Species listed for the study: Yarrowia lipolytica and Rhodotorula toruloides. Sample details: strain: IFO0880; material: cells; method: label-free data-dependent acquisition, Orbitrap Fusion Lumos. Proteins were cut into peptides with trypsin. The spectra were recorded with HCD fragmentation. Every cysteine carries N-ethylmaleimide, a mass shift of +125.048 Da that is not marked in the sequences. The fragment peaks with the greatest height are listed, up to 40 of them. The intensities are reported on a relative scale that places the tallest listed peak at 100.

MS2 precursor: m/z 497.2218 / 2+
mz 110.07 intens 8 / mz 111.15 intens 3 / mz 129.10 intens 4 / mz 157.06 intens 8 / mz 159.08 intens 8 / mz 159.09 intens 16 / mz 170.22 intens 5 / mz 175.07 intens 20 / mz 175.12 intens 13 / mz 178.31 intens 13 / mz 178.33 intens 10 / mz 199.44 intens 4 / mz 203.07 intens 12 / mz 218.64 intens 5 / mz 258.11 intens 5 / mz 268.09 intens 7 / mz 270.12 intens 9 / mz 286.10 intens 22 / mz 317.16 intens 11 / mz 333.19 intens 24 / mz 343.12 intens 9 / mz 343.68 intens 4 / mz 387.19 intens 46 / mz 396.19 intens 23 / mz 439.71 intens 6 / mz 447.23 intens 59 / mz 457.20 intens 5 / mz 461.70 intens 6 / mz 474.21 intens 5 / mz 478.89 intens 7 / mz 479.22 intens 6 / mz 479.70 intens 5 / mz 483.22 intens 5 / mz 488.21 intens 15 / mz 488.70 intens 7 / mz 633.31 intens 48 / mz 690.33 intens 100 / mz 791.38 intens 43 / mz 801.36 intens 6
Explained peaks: 175.12 is y1 +R; 333.19 is y3 +GT; 447.23 is y4 +N; 633.31 is y5 +W; 317.16 is y5++; 690.33 is y6 +G; 791.38 is y7 +T; 396.19 is y7++; 439.71 is y8++ +S; 203.07 is b2 +DS; 387.19 is y7-H2O++; 286.10 is b3-H2O; 343.12 is b4-H2O; 175.07 is a2; 159.08 is int TG; 159.09 is imm(W)
Interpretation: DSTGWNGTR (99%)
PTMs: none | Precursor mass error: -2.1 ppm | Matched intensity: 75% | Bonds covered: 7 of 8 | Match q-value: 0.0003 | Measured neutral mass: 992.429 Da | Order not fixed by the main ion series: G7-T8